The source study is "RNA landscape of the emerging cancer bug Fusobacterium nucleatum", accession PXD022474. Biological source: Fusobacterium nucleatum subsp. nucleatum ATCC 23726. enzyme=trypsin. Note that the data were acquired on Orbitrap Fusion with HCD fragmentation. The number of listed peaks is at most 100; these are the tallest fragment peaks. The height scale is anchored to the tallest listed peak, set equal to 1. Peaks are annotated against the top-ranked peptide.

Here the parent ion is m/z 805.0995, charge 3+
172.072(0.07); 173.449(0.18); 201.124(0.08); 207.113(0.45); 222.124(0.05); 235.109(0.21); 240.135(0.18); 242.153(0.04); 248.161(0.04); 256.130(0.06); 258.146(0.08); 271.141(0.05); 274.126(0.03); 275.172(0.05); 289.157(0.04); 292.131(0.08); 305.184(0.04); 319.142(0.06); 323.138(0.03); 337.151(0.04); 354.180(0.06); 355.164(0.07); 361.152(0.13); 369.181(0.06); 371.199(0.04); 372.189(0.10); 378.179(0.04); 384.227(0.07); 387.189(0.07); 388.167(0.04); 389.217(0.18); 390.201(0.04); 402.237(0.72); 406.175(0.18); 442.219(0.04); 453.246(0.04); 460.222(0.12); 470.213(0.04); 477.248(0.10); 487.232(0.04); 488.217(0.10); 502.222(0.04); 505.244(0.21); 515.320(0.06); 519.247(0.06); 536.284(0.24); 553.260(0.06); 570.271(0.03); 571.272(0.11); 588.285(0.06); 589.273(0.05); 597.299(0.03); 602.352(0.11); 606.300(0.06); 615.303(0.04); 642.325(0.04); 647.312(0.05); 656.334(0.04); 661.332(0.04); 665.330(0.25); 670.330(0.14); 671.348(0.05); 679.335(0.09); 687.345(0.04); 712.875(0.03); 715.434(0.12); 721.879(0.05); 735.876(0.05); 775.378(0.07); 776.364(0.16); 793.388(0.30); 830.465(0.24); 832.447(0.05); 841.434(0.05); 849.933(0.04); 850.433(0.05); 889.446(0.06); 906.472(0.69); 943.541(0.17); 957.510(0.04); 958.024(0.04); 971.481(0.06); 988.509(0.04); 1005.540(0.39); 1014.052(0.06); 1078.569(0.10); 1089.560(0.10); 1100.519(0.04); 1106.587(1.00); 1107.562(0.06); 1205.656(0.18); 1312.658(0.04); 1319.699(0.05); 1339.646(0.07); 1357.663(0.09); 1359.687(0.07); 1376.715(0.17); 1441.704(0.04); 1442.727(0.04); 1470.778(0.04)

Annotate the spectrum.
| m/z | ion |
|---|---|
| 240.135 | b2-H2O |
| 248.161 | y2 |
| 256.130 | internal-PGT |
| 258.146 | b2 |
| 305.184 | y3 |
| 369.181 | b3-H2O |
| 372.189 | b6++ |
| 384.227 | y4-H2O |
| 387.189 | b3 |
| 402.237 | y4 |
| 515.320 | y5 |
| 602.352 | y6 |
| 606.300 | b10-NH3++ |
| 670.330 | b11-H2O++ |
| 679.335 | b11++ |
| 715.434 | y7 |
| 735.876 | b12++ |
| 830.465 | y8 |
| 849.933 | b14++ |
| 850.433 | b14++ M+1 |
| 906.472 | b15++ |
| 943.541 | y9 |
| 957.510 | y17++ |
| 1005.540 | y18-NH3++ |
| 1014.052 | y18++ |
| 1078.569 | y19++ |
| 1339.646 | b11-H2O |
| 1357.663 | b11 |

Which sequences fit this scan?
EKELNERLESEIIDISLPGTK
Certainty: very strong
Likely co-fragmented peptide: SFGNVTVLQEFNQK, 2+, precursor 805.91. Ions: b2 235.109, y2 275.172, b3 292.131, y3 389.217, b4 406.175, b5 505.244, y4 536.284, y5 665.330, y6 793.388, y9 1106.587, y10 1205.656, y11 1319.699, y12 1376.715